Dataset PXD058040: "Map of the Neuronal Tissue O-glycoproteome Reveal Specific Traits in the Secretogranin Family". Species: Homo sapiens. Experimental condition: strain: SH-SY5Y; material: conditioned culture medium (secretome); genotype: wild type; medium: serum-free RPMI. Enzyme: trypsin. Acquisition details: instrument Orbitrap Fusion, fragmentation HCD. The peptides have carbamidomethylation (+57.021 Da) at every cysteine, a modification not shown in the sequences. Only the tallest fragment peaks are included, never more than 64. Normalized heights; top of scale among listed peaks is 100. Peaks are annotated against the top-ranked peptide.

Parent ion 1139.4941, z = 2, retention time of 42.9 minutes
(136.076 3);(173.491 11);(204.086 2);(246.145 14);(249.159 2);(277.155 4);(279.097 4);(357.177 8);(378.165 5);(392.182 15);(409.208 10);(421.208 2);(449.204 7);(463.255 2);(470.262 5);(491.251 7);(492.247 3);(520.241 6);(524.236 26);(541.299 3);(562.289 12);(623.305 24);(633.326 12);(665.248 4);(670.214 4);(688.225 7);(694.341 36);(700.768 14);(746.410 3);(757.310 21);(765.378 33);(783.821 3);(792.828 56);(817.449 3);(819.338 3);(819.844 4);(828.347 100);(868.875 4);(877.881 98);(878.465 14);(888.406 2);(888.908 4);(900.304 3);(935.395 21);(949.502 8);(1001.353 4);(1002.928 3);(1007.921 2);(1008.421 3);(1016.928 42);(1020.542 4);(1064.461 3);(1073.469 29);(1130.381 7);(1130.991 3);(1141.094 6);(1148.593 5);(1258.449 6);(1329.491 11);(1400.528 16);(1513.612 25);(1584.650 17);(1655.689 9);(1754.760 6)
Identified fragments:
imm(Y): 136.076
y2: 246.145
internal AAVD: 357.177
internal VDY: 378.165
y3-NH3: 392.182
y3: 409.208
internal AVDY: 449.204
internal VDYI: 491.251
y4: 524.236
y5: 623.305
b6-H2O: 670.214
b6: 688.225
y6: 694.341
y7: 765.378
y8: 878.465
b8: 900.304
y9: 949.502
b9: 1001.353
y10: 1020.542
prec-NH3++: 1130.991
y11: 1148.593
b11: 1258.449
b12: 1329.491
b13: 1400.528
b14: 1513.612
b15: 1584.650
b16: 1655.689
b17: 1754.760
First choice: EPACDDPDTEQAALAAVDYIN
How sure: 70%
Next best: PEACDDPDTEQAALAAVDYIN, 30%
Two adjacent residues could be the other way round.
Precursor neutral mass: 2276.974 Da